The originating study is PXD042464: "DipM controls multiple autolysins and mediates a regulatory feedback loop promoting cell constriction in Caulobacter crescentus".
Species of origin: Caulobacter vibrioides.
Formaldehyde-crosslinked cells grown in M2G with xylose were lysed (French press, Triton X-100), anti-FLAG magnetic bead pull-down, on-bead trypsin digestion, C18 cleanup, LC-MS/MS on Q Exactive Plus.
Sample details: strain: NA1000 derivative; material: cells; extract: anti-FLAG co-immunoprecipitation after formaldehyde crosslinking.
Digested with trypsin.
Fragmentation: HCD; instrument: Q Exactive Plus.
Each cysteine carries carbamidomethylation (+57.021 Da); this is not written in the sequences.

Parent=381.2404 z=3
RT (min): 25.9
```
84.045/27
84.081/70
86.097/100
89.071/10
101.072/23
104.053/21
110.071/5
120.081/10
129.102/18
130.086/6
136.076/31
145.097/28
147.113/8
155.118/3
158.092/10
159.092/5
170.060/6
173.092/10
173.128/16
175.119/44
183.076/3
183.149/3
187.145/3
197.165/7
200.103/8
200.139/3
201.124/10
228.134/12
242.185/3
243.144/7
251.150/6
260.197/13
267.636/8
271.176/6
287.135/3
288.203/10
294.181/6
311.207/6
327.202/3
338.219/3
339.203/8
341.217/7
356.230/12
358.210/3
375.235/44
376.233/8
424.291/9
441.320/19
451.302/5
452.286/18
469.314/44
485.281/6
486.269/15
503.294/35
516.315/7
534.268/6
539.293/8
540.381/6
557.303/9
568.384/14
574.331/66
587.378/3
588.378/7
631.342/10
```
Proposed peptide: KLNLVAQSIR (99%)
Modified residues: none
Chemical formula: C50H92N16O14
Calculated mass: 1140.6979 Da
Intensity explained: 71%
Bonds covered: 8 of 9
Neutral mass: 1140.699 Da
Order not fixed by the main ion series: K1-L2
Peaks accounted for:
ion	m/z
imm(Q-NH3)	84.045
imm(K-NH3)	84.081
imm(L/I)	86.097
imm(Q)	101.072
y1-NH3	158.092
internal-SI-CO	173.128
y1	175.119
internal-AQ	200.103
internal-LN-CO	200.139
internal-SI	201.124
internal-LN	228.134
b2	242.185
y4-H2O^2	243.144
y2-NH3	271.176
internal-AQS	287.135
y2	288.203
b6-H2O^2	311.207
internal-NLV	327.202
b3-H2O	338.219
b3-NH3	339.203
internal-LNL	341.217
b3	356.230
y3-NH3	358.210
y3	375.235
a4	441.320
b4-H2O	451.302
b4-NH3	452.286
b4	469.314
y4-H2O	485.281
y4-NH3	486.269
y4	503.294
y5-NH3	557.303
b5	568.384
y5	574.331